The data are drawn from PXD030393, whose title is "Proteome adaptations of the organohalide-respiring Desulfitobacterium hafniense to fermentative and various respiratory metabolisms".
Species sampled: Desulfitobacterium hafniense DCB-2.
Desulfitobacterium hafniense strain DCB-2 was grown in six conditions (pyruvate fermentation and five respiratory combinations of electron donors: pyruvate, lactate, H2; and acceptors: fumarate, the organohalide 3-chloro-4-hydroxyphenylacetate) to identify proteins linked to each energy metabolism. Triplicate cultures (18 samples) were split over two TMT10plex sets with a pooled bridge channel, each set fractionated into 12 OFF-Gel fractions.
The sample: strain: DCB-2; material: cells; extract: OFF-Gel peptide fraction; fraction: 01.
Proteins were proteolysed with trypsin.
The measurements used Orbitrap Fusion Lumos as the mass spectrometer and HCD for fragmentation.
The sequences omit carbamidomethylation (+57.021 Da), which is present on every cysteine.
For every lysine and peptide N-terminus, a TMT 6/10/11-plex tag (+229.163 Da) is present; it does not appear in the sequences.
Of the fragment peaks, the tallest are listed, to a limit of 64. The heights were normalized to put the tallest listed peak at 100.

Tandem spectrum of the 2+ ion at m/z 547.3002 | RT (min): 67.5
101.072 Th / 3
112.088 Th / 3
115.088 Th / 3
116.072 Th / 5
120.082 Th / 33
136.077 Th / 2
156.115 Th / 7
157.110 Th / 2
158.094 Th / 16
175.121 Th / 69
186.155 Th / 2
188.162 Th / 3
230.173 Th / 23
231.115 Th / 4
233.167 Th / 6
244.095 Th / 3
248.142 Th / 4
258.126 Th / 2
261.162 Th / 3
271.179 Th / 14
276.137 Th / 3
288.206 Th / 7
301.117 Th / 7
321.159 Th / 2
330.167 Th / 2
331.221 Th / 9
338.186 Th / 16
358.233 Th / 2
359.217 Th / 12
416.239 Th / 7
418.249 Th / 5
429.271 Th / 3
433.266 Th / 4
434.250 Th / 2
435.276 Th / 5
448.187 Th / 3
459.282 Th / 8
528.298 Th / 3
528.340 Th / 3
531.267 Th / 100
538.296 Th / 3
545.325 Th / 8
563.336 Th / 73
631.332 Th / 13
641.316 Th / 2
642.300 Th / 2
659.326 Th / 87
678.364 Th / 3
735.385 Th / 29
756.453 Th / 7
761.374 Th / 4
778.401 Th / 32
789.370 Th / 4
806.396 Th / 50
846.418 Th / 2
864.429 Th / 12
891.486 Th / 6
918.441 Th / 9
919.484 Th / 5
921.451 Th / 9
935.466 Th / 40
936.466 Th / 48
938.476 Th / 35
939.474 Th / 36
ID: EGDQFLR [very strong, 99%]
Mods: only the fixed ones | Formula: C45[13C]4H77N12[15N]O15 | Matched intensity: 70% | Bond coverage: 6 of 6 | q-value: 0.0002 | Precursor neutral mass: 1092.586 Da
Peak annotations: immonium Q at 101.072, immonium R-NH3 at 112.088, immonium F at 120.082, y1-H2O+ at 157.110, y1-NH3+ at 158.094, y1+ at 175.121, tag ion at 230.173, internal FL-CO at 233.167, internal DQ at 244.095, internal QF-CO at 248.142, internal FL at 261.162, y2-NH3+ at 271.179, internal QF at 276.137, y2+ at 288.206, internal GDQ at 301.117, a1+ at 331.221, b1+ at 359.217, b2+ at 416.239, y3-NH3+ at 418.249, y3+ at 435.276, internal GDQF at 448.187, b3+ at 531.267, prec-H2O++ at 538.296, y4-H2O+ at 545.325, y4+ at 563.336, a4+ at 631.332, b4-H2O+ at 641.316, b4-NH3+ at 642.300, b4+ at 659.326, y5+ at 678.364, y6+ at 735.385, a5+ at 778.401, b5-NH3+ at 789.370, b5+ at 806.396, a6+ at 891.486, b6+ at 919.484